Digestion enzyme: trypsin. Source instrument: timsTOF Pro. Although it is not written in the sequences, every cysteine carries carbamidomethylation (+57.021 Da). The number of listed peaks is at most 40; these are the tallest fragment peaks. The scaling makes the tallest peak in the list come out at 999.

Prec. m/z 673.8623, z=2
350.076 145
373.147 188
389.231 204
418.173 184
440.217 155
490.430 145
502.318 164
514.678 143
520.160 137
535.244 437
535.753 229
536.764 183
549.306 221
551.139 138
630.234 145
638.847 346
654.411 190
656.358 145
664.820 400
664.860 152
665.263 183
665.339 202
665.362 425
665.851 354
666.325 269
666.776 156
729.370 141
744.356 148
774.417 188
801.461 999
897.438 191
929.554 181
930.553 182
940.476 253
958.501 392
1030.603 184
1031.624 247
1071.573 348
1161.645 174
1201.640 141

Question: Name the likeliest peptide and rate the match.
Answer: ANMTKPTTIIEK - confident

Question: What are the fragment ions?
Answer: 801.46: y7 | 665.36: prec-NH3 2+ | 958.50: b9 | 1071.57: b10 | 940.48: b9-H2O | 389.23: y3 | 418.17: b4 | 1030.60: y9 | 930.55: y8 isotope | 929.55: y8 | 1161.65: y10 | 502.32: y4 | 664.86: prec-H2O 2+ | 744.36: b7

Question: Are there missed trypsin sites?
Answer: No.